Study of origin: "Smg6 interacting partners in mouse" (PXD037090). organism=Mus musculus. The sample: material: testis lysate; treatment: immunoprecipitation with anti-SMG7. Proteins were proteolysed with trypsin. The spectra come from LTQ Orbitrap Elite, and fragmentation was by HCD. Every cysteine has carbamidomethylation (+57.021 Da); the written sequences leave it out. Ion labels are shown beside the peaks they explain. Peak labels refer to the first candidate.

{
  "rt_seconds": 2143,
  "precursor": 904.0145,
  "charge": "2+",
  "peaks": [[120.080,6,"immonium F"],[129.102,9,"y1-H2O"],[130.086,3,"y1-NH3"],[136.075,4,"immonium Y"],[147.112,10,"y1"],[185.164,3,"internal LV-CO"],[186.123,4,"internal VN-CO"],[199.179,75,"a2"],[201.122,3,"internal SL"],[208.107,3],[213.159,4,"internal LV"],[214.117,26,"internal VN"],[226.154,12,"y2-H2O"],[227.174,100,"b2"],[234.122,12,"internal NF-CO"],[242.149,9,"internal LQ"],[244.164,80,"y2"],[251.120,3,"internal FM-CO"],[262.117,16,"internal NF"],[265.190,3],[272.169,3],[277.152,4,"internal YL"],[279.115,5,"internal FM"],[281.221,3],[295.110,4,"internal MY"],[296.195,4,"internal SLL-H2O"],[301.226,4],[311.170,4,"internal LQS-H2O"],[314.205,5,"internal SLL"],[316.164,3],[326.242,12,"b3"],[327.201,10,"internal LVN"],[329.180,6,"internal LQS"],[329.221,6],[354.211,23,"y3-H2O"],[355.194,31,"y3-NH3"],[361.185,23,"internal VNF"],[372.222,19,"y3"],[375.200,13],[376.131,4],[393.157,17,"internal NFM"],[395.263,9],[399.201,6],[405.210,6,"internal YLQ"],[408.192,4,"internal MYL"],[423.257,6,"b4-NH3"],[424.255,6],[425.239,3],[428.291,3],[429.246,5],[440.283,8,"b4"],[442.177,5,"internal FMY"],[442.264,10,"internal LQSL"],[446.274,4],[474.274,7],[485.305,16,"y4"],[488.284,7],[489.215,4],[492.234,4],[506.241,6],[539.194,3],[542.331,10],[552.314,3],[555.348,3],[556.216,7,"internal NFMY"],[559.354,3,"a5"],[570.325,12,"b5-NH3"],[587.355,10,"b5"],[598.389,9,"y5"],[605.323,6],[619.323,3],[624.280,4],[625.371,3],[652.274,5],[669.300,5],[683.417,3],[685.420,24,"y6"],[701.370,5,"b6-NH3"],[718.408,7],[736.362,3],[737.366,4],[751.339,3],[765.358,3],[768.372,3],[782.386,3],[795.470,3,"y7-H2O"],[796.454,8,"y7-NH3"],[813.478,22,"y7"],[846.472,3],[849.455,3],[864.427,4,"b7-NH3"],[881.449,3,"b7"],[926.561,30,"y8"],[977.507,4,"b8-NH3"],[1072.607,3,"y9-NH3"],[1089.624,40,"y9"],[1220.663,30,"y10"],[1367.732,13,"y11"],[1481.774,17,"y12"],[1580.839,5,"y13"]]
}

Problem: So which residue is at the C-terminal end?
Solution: The residue is lysine (K).

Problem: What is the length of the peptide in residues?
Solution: Number of residues: 15.

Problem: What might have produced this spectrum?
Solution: LLVNFMYLQSLLQPK
Confidence in the match: 99%

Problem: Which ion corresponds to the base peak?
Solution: m/z 227.174 = b2; the first 2 residues (LL), charge 1+.

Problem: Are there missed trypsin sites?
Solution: Zero missed sites.